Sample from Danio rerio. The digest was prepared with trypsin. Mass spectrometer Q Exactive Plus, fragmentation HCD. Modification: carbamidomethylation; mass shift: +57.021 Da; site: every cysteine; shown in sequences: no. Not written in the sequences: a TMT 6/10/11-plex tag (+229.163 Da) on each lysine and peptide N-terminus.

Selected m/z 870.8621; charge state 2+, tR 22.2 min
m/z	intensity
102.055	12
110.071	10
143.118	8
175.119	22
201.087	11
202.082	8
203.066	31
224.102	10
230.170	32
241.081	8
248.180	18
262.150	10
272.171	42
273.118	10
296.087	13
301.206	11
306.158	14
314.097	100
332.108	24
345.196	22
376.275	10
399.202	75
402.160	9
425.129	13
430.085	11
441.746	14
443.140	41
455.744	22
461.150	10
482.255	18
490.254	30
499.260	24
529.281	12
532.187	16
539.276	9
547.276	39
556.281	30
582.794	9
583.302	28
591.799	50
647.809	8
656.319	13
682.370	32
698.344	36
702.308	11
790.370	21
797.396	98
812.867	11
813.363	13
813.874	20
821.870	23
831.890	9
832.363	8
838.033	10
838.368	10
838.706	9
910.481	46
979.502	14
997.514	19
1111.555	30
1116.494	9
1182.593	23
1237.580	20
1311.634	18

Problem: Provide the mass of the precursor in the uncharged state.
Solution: Evaluating 2 × (m/z − 1.00728) gives 1739.710 Da.

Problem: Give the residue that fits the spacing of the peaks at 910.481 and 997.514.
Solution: The peaks are 87.033 apart, matching serine (S) with residue mass 87.032.

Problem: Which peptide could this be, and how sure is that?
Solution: DHTVDISNAEES(+79.97)D (confident, 99%)

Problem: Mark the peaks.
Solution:
- 102.055: immonium E
- 110.071: immonium H
- 201.087: int AE
- 202.082: int SN
- 203.066: y2-H3PO4
- 230.170: tag ion
- 273.118: int SNA
- 332.108: y3-H3PO4
- 345.196: b1
- 402.160: int SNAE
- 430.085: y3
- 455.744: b6^2+
- 461.150: y4-H3PO4
- 482.255: b2
- 490.254: b7-H2O^2+
- 499.260: b7^2+
- 532.187: y5-H3PO4
- 547.276: b8-H2O^2+
- 556.281: b8^2+
- 582.794: b9-H2O^2+
- 583.302: b3
- 591.799: b9^2+
- 647.809: b10-NH3^2+
- 656.319: b10^2+
- 682.370: b4
- 797.396: b5
- 821.870: precursor-H3PO4^2+
- 910.481: b6
- 979.502: b7-H2O
- 997.514: b7
- 1111.555: b8
- 1182.593: b9
- 1311.634: b10